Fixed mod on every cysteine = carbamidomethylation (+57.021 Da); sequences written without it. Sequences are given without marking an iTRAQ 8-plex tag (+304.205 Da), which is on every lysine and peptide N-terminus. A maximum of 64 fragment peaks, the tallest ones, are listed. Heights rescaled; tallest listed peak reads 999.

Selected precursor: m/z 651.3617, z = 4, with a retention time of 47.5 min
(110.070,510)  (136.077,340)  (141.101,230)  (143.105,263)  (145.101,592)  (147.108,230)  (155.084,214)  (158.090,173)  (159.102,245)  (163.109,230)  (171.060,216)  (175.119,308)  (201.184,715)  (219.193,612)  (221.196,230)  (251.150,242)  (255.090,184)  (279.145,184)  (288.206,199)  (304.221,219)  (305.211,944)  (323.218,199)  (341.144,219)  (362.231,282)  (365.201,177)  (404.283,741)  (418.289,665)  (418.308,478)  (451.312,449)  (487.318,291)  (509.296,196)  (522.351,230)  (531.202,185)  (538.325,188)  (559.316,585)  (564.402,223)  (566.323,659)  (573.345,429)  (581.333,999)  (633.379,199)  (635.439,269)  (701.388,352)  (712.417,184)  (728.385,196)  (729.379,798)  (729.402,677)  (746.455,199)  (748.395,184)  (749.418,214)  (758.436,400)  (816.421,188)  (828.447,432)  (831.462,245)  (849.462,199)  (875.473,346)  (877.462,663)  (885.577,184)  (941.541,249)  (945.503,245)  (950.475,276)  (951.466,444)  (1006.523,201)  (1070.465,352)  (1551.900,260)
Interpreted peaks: 110.070 (immonium H), 136.077 (immonium Y), 305.211 (cleaved tag), 362.231 (b1+), 451.312 (y1+), 509.296 (b2+), 538.325 (a3+), 564.402 (y2+), 566.323 (b3+), 635.439 (y3+), 701.388 (a4+), 729.379 (b4+), 749.418 (y11-NH3++), 828.447 (b5+), 831.462 (y12++), 885.577 (y5+), 941.541 (b6+)
Call: GFGYVLFENTDAVHLALK
Reliability: very strong, 99%
Calculated mass: 2601.4416 Da | Matched intensity: 29% | Backbone bonds with an ion: 10 of 17 | From protein: RNA-binding protein 34 (Rbm34, Q8C5L7) | Measured neutral mass: 2601.418 Da | Order not shown by the fragments: F7-V13, H14-L15

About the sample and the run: Biological source: Mus musculus. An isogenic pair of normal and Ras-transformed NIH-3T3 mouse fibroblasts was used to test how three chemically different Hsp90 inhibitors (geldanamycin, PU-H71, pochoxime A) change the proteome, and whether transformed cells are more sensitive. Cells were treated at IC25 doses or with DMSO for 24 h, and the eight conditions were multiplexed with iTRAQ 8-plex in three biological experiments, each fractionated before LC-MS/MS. Sample details: material: cultured fibroblast cells; time: 24 h treatment; medium: DMEM with 10% fetal bovine serum; mixed in run: normal NIH-3T3 and Ras-transformed NIH-3T3 cells treated with vehicle (DMSO), geldanamycin, PU-H71 or pochoxime A. Proteolysis: trypsin. Acquisition was done on TripleTOF 5600.